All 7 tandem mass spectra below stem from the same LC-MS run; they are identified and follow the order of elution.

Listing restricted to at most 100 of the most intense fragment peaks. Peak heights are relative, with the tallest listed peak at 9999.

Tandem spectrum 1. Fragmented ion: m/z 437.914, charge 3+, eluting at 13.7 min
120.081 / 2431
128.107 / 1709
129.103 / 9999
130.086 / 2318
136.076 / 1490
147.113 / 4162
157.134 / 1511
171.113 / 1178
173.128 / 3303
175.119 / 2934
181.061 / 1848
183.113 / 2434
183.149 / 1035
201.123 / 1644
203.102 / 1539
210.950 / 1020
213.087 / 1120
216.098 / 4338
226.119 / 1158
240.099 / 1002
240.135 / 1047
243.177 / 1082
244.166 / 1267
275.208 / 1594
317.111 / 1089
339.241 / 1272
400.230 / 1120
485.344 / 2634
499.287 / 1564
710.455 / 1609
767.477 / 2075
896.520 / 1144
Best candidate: SQVTEGPGAPIKK
Estimated probability: 0.99
Mods: none
Molecular formula: C57H98N16O19
Bonds covered: 8 of 12
Observed mass: 1310.720 Da
Stretches of unproven order: S1-Q2, P7-A9, P10-I11
Annotation:
129.103 → y1-H2O
130.086 → y1-NH3
147.113 → y1
216.098 → b2
226.119 → internal PGA
243.177 → y4^2+
275.208 → y2
339.241 → internal PIK
485.344 → y4
499.287 → y10^2+
710.455 → y7
767.477 → y8
896.520 → y9

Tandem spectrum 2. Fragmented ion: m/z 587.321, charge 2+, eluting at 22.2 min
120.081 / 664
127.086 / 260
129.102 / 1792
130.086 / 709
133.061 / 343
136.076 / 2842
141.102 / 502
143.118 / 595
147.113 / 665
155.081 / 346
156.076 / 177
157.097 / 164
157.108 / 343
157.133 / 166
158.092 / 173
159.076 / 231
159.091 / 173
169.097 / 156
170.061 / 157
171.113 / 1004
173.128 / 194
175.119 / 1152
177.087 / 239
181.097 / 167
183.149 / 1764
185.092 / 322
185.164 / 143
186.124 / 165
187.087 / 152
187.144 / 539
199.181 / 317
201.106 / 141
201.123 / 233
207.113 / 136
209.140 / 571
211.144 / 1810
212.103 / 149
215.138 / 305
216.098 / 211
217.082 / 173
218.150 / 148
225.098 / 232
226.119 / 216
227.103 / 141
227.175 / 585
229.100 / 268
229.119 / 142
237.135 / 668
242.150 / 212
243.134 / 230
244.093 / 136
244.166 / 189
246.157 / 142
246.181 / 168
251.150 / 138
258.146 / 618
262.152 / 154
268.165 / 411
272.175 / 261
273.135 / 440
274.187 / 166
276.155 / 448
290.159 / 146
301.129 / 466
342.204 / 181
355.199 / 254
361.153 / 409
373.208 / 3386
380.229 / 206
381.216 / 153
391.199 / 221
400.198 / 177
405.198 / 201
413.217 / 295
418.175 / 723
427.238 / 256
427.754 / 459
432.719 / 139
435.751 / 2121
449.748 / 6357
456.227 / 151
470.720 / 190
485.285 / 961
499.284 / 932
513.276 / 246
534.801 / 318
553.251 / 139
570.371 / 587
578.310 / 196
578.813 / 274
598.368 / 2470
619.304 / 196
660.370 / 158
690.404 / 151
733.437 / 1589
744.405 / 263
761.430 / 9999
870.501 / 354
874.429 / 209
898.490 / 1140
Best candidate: RQSLIYHVAS
Estimated probability: 0.98
Mods: none
Molecular formula: C52H84N16O15
Bonds covered: 6 of 9
Observed mass: 1172.627 Da
Stretches of unproven order: R1-L4
Annotation:
136.076 → Y immonium
143.118 → internal VA-CO
159.076 → y2-H2O
171.113 → internal VA
173.128 → internal SL-CO
177.087 → y2
199.181 → internal LI-CO
201.123 → internal SL
209.140 → internal HV-CO
216.098 → internal QS
227.175 → internal LI
237.135 → internal HV
258.146 → y3-H2O
273.135 → internal YH-CO
276.155 → y3
301.129 → internal YH
381.216 → b6^2+
400.198 → internal YHV
413.217 → y4
449.748 → b7^2+
485.285 → b4
499.284 → b8^2+
534.801 → b9^2+
570.371 → a5
578.813 → p-NH3^2+
598.368 → b5
733.437 → a6
744.405 → b6-NH3
761.430 → b6
870.501 → a7
898.490 → b7

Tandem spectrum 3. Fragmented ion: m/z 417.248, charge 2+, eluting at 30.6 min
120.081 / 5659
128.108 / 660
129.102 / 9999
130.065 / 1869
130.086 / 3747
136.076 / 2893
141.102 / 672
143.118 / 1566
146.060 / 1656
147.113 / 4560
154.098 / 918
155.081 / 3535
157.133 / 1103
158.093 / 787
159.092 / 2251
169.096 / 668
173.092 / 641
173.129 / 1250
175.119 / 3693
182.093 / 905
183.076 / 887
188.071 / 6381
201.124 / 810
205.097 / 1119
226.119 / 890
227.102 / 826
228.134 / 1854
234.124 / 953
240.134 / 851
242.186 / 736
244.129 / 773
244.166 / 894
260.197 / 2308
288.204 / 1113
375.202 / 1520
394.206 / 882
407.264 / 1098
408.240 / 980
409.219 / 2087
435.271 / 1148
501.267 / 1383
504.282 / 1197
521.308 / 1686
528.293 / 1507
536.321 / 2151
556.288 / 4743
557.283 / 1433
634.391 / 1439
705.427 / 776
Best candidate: QALNFIK
Estimated probability: 0.99
Mods: none
Molecular formula: C39H64N10O10
Bonds covered: 6 of 6
Observed mass: 832.481 Da
Stretches of unproven order: none
Annotation:
120.081 → F immonium
129.102 → y1-H2O
130.086 → y1-NH3
147.113 → y1
182.093 → b2-H2O
183.076 → b2-NH3
242.186 → y2-H2O
260.197 → y2
375.202 → internal LNF
407.264 → y3
408.240 → p-H2O^2+
409.219 → b4-H2O
504.282 → y4-NH3
521.308 → y4
556.288 → b5-H2O
634.391 → y5
705.427 → y6

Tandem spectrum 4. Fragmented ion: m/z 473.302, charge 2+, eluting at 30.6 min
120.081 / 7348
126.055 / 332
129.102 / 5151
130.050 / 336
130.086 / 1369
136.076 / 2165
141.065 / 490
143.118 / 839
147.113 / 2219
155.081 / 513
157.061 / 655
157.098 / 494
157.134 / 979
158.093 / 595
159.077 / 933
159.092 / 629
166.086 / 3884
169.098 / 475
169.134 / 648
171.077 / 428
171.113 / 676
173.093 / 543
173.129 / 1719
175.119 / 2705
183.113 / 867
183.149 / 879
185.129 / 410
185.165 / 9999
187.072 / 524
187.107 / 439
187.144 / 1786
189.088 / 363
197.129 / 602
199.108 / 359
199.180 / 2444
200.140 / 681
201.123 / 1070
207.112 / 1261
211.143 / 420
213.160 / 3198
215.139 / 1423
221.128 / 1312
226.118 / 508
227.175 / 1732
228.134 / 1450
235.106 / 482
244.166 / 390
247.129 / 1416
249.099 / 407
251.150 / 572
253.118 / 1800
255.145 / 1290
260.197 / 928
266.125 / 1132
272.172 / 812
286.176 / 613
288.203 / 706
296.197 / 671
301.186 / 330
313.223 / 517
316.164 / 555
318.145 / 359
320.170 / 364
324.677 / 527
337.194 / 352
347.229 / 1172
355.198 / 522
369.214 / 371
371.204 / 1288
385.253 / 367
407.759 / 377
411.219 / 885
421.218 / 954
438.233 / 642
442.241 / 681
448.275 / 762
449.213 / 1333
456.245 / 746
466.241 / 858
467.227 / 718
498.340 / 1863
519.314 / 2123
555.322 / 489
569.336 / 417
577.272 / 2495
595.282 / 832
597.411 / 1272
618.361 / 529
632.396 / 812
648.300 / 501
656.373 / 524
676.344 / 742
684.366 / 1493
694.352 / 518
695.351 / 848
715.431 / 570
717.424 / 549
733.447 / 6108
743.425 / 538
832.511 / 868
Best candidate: IVTLATSIK
Estimated probability: 0.99
Mods: none
Molecular formula: C43H80N10O13
Bonds covered: 8 of 8
Observed mass: 944.589 Da
Stretches of unproven order: none
Annotation:
129.102 → y1-H2O
130.086 → y1-NH3
147.113 → y1
185.165 → a2
213.160 → b2
260.197 → y2
286.176 → internal TLA
296.197 → b3-H2O
347.229 → y3
407.759 → y8-H2O^2+
448.275 → y4
519.314 → y5
632.396 → y6
715.431 → y7-H2O
733.447 → y7
832.511 → y8

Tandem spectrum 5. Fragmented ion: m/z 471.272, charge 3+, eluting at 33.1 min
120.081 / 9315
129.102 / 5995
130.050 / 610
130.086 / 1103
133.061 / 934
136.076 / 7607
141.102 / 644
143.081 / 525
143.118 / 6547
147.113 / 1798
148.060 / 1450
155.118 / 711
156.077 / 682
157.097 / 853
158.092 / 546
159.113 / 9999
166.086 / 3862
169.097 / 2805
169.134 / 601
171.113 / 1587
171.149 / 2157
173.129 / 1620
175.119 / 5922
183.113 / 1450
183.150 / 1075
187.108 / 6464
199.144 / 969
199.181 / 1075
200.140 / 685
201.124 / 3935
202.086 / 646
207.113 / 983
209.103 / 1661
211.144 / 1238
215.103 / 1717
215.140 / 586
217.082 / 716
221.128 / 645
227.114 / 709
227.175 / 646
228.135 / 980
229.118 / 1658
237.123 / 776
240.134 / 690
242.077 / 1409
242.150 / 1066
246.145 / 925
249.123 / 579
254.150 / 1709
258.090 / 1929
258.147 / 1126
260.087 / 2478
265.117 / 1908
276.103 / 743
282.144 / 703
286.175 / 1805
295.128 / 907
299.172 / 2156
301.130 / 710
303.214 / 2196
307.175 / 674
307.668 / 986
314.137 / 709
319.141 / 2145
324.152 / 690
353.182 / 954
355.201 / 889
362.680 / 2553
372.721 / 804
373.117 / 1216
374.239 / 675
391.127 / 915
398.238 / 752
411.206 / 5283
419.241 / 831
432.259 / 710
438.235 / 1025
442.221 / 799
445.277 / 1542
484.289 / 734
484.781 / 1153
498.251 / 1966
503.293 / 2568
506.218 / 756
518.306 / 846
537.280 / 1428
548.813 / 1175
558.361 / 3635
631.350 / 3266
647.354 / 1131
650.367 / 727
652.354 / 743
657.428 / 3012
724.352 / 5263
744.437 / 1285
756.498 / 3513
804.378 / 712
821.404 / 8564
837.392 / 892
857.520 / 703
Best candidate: QGIQQLLQAEKR
Estimated probability: 0.90
Mods: none
Molecular formula: C60H106N20O19
Bonds covered: 8 of 11
Observed mass: 1410.794 Da
Stretches of unproven order: Q1-I3
Annotation:
158.092 → a2
175.119 → y1
282.144 → b3-NH3
299.172 → b3
303.214 → y2
307.175 → y5-H2O^2+
307.668 → y5-NH3^2+
372.721 → y6^2+
432.259 → y3
484.289 → y8-H2O^2+
484.781 → y8-NH3^2+
503.293 → y4
537.280 → b5-H2O
548.813 → y9-NH3^2+
631.350 → y5
650.367 → b6-H2O
744.437 → y6
857.520 → y7

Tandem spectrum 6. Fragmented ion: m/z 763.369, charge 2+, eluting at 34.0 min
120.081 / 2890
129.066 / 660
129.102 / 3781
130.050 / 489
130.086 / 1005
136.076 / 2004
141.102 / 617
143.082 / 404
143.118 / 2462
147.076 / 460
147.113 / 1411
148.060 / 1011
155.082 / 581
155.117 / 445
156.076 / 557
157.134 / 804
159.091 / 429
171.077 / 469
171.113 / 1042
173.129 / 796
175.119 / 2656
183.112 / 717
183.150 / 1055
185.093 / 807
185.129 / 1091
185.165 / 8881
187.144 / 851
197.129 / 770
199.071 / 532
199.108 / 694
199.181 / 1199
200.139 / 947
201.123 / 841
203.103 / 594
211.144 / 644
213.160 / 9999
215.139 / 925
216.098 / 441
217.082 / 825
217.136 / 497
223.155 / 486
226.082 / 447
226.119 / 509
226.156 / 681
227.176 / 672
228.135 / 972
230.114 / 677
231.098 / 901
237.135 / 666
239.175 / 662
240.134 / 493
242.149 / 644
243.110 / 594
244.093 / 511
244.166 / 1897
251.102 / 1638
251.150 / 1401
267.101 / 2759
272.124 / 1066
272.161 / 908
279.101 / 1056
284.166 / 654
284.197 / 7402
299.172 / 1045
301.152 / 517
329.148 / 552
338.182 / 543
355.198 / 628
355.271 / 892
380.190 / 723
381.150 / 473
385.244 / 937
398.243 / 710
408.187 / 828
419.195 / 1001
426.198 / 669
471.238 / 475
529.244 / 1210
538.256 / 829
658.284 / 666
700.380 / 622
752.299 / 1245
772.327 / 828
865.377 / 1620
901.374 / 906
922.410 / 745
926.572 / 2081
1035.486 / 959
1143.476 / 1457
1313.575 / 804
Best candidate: VLAVNQENEHLME
Estimated probability: 0.99
Mods: none
Molecular formula: C64H104N18O23S
Bonds covered: 9 of 12
Observed mass: 1524.723 Da
Stretches of unproven order: V1-L2, N5-Q6, H10-L11
Annotation:
130.050 → y1-H2O
148.060 → y1
185.165 → a2
213.160 → b2
279.101 → y2
284.197 → b3
380.190 → internal EHL
381.150 → internal NEH
398.243 → internal LAVN
529.244 → y4
658.284 → y5
772.327 → y6
901.374 → y7
1143.476 → y9
1313.575 → y11

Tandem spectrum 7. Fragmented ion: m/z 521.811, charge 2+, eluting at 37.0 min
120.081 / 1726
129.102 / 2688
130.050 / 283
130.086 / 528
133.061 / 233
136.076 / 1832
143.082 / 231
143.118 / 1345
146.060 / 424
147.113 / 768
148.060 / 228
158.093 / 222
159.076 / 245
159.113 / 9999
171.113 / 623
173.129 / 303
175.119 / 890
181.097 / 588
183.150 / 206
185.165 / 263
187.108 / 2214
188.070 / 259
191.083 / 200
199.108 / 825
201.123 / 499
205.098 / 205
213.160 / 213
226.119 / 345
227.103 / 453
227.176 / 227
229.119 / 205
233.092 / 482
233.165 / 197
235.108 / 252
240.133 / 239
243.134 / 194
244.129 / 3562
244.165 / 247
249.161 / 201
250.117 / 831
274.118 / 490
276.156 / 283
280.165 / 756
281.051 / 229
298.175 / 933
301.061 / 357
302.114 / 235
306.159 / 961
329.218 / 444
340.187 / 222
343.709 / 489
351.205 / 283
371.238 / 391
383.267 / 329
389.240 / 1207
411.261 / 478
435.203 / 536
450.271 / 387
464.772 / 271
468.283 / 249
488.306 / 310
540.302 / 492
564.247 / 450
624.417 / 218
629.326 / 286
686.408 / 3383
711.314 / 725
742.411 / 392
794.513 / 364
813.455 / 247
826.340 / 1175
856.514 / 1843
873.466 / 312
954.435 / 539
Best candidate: SVGLPTVLEK
Estimated probability: 0.99
Mods: none
Molecular formula: C47H83N11O15
Bonds covered: 7 of 9
Observed mass: 1041.607 Da
Stretches of unproven order: S1-V2, P5-T6
Annotation:
129.102 → y1-H2O
130.086 → y1-NH3
143.118 → internal GL-CO
147.113 → y1
159.113 → a2
171.113 → internal GL
173.129 → internal TV-CO
181.097 → internal PT-H2O
185.165 → internal VL-CO
187.108 → b2
199.108 → internal PT
201.123 → internal TV
213.160 → internal VL
226.119 → b3-H2O
243.134 → internal LE
244.129 → b3
276.156 → y2
280.165 → internal PTV-H2O
298.175 → internal PTV
343.709 → y6^2+
389.240 → y3
411.261 → internal LPTV
488.306 → y4
540.302 → internal PTVLE
686.408 → y6
856.514 → y8

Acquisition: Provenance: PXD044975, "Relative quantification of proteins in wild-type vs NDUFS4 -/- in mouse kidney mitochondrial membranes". Species of origin: Mus musculus. The study examines how loss of complex I subunit NDUFS4, in a mouse model of Leigh syndrome, affects complex I structure, assembly and function. This dataset gives label-free relative quantification of proteins in kidney mitochondrial membranes from wild-type and ndufs4 knockout littermates, with repeated injections of one sample per genotype. Experimental condition: material: kidney mitochondrial membranes; genotype: wild type; health: healthy; time: age 4-5 weeks. Digestion was done with trypsin. Run on Q Exactive HF, fragmented with HCD.